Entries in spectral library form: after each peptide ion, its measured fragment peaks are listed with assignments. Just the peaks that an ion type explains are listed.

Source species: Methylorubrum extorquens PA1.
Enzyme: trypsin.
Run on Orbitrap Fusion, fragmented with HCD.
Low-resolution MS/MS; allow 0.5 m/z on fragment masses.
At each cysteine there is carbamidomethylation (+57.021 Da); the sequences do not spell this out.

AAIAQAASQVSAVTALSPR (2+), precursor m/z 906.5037
814.46 | 100.00 y(8)
644.25 | 72.83 y(6)
901.57 | 71.47 y(9)
1215.80 | 67.68 y(12)
597.34 | 66.14 b(7)
835.47 | 54.39 y(17)(2+)
359.13 | 45.86 y(3)
1286.79 | 43.33 y(13)
812.49 | 36.57 b(9)
455.18 | 36.42 b(5)
526.28 | 34.86 b(6)
743.46 | 31.67 y(7)
256.08 | 30.74 b(3)
P(correct): 99%